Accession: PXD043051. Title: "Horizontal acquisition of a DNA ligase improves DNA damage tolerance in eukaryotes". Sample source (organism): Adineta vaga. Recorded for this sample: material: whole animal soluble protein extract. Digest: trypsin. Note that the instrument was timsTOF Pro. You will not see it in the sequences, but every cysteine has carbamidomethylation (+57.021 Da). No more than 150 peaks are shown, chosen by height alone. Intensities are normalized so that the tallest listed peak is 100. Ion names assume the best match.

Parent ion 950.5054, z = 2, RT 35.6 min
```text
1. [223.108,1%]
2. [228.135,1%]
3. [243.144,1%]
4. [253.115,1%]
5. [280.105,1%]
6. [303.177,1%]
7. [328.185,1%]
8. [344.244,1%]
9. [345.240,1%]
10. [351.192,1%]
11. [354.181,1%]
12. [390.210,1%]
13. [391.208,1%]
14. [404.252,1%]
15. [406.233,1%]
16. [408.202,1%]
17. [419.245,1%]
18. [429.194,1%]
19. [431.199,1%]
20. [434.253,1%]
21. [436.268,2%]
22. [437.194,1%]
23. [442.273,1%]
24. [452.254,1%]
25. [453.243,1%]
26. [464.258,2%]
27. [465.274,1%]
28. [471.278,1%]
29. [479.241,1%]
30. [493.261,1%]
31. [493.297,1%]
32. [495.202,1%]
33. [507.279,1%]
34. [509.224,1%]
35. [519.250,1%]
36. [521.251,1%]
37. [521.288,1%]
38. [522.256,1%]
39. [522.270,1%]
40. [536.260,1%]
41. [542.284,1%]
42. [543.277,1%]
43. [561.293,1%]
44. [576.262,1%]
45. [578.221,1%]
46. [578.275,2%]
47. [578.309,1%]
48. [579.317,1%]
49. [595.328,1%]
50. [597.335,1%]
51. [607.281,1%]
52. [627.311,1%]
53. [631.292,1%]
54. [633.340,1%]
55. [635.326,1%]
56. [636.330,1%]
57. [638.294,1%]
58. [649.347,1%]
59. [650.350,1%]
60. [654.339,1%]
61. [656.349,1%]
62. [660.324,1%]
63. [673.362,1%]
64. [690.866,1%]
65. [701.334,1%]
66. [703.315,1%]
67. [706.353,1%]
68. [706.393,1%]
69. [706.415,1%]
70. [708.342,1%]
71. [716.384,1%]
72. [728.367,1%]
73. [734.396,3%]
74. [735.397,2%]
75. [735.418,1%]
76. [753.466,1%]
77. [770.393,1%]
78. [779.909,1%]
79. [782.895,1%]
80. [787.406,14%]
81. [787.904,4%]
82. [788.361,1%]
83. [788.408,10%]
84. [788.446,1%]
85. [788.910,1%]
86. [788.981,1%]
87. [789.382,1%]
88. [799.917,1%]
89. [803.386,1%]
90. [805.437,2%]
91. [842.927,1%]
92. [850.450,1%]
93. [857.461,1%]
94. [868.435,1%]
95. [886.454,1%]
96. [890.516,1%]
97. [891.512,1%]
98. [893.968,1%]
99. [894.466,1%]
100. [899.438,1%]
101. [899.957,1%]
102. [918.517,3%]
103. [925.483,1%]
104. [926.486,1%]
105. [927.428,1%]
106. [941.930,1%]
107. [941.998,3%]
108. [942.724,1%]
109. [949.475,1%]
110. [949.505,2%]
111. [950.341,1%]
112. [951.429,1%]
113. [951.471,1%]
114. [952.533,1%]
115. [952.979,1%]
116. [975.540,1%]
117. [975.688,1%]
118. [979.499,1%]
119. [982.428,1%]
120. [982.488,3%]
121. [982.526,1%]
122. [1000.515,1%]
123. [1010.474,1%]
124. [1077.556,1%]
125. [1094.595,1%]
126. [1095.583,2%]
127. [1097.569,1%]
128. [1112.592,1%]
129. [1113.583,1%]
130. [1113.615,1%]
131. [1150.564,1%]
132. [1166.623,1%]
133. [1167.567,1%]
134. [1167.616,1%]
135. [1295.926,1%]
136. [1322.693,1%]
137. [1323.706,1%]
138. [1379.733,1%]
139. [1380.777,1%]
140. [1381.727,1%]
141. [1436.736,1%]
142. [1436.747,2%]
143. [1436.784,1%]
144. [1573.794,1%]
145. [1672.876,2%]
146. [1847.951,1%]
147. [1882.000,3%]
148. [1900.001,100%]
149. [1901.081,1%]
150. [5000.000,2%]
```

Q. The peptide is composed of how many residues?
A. Residue count: 20.

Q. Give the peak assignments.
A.
- y3, 303.177
- y4, 390.210
- y5, 521.251
- y6, 578.275
- y9, 925.483
- y10, 982.488
- y11, 1095.583
- y12, 1166.623
- y13^2, 633.340
- y14, 1322.693
- y16, 1436.747
- y17, 1573.794
- y17^2, 787.406
- y18, 1672.876
- y19^2, 893.968
- b2, 228.135
- b4, 464.258
- b5, 521.288
- b6, 578.309
- b7, 635.326
- b8, 734.396
- b9, 805.437
- b10, 918.517
- b11, 975.540
- b12, 1112.592
- b15, 1379.733
- y8-18, 770.393
- y11-18, 1077.556
- b8-18, 716.384
- b12-18, 1094.595
- a4, 436.268
- precursor-17^2, 941.998
- precursor, 1900.001
- int NVHG, 408.202
- b7 13C, 636.330
- b8 13C, 735.397
- y17^2 13C, 787.904
- y19^2 13C, 894.466
- y9 13C, 926.486
- y14 13C, 1323.706

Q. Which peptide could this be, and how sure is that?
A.
- LNVHGGGVALGHPIGMSGAR, probability 99%

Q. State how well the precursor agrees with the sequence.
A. Referenced to the computed m/z of 950.5021, the error is +3.4 ppm.

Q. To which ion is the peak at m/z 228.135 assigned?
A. The peak at m/z 228.135 belongs to b2, i.e. the first 2 residues (LN), charge 1+.